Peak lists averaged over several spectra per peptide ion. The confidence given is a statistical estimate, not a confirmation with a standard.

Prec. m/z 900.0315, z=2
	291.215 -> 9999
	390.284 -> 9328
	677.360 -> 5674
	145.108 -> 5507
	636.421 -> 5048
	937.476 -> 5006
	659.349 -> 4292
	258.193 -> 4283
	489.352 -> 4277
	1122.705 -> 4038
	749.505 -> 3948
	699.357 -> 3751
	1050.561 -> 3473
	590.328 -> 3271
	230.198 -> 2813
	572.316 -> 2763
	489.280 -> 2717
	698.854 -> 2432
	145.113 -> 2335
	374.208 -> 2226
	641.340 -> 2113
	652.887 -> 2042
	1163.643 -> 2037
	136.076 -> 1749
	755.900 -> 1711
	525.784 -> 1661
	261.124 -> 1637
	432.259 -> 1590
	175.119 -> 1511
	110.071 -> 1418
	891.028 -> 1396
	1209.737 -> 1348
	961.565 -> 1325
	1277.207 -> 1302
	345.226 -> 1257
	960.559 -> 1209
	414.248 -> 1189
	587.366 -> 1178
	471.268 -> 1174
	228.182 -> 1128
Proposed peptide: (+144.10)-LSSGTSPYILFVVK(+144.10)
Confidence in the match: high, 99%
Modified residues: an iTRAQ 4-plex tag on the N-terminus and an iTRAQ 4-plex tag on K14; Chemical formula: C80[13C]6H139N17[15N]2O22; Theoretical neutral mass: 1798.0484 Da; Explained intensity: 79%; Bonds covered: 12 of 13
Assigned peaks: Y immonium 136.076, tag ion 145.108, a(1) 230.198, b(1) 258.193, PY internal 261.124, y(1) 291.215, b(2) 345.226, PYI internal 374.208, y(2) 390.284, b(3)-H2O 414.248, b(3) 432.259, b(4)-H2O 471.268, b(4) 489.280, y(3) 489.352, b(5)-H2O 572.316, b(5) 590.328, y(4) 636.421, b(6)-H2O 659.349, b(6) 677.360, y(5) 749.505, prec-H2O(2+) 891.028, b(8) 937.476, b(9) 1050.561, y(8) 1122.705, b(10) 1163.643, y(9) 1209.737

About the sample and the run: Sample from Plasmodium falciparum. Which fragmentation method? HCD.